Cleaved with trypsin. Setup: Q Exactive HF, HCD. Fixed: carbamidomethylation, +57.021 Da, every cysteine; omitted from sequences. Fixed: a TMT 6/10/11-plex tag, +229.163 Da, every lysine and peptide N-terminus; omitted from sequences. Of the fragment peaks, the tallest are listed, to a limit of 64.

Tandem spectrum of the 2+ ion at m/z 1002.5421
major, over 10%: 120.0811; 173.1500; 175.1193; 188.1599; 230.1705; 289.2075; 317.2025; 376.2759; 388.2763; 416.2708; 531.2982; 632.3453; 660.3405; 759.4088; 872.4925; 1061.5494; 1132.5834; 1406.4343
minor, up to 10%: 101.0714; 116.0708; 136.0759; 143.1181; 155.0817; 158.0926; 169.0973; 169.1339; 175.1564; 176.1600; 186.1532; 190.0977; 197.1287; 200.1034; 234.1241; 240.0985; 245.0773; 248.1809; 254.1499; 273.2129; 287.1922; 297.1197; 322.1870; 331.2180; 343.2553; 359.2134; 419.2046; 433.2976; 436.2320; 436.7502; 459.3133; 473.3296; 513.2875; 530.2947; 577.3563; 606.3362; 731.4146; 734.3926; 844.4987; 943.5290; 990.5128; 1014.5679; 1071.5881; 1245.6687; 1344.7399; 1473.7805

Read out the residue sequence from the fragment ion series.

The precursor at m/z 1002.5421 with charge 2+ has a neutral mass of 2003.070 Da.

Take water plus a proton (19.018) as the start and read the y series from the C-terminus:
y1 175.1193: +156.1015 = R
y2 322.1870: +147.0677 = F
y3 436.2320: +114.0450 = N
y5 606.3362: +170.1042 = perhaps A + V, or G + L/I (order unknown)
y6 734.3926: +128.0564 = Q
y ion 990.5128: +256.1202 = a mass that would fit Q + Q
y ion 1061.5494: +71.0366 = A
y ion 1132.5834: +71.0340 = A
y ion 1245.6687: +113.0853 = L/I
y ion 1344.7399: +99.0712 = V
y ion 1473.7805: +129.0406 = E
Spacing between the final y ion and MH+: 530.30 = residues not identified by this step

Start at 1.007 (a proton) and follow the b series from the N-terminus:
b1 317.2025: +316.1952 = S with the terminal +229.16
b2 416.2708: +99.0683 = V
b3 531.2982: +115.0274 = D
b4 660.3405: +129.0423 = E
b5 759.4088: +99.0683 = V
b6 872.4925: +113.0837 = L/I
b7 943.5290: +71.0365 = A
b8 1014.5679: +71.0389 = A
b9 1071.5881: +57.0202 = G

Joining the ladders at b 1071.5881 and y 734.3926: 199.10 = perhaps A + Q (order unknown)

That gives SVDEVLAAG<gap 199.10>Q<gap 170.1042>NFR; these steps do not settle the rest. L = Leu or Ile.

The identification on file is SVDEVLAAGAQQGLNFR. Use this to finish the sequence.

AQ accounts for the 199.10 gap (calc. 199.096).
GL accounts for the 170.1042 gap (calc. 170.106).
Calculated mass 2003.064 Da; observed 2003.070 Da.

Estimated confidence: 99%
Labelled peaks: 101.0714 -> imm(Q) | 120.0811 -> imm(F) | 158.0926 -> y(1)-NH3 | 175.1193 -> y(1) | 200.1034 -> int(AQ) | 230.1705 -> whole tag | 245.0773 -> int(DE) | 289.2075 -> a(1) | 317.2025 -> b(1) | 322.1870 -> y(2) | 388.2763 -> a(2) | 416.2708 -> b(2) | 419.2046 -> y(3)-NH3 | 436.2320 -> y(3) | 513.2875 -> b(3)-H2O | 531.2982 -> b(3) | 606.3362 -> y(5) | 632.3453 -> a(4) | 660.3405 -> b(4) | 731.4146 -> a(5) | 734.3926 -> y(6) | 759.4088 -> b(5) | 844.4987 -> a(6) | 872.4925 -> b(6) | 943.5290 -> b(7) | 990.5128 -> y(9) | 1014.5679 -> b(8) | 1061.5494 -> y(10) | 1071.5881 -> b(9) | 1132.5834 -> y(11) | 1245.6687 -> y(12) | 1344.7399 -> y(13) | 1473.7805 -> y(14)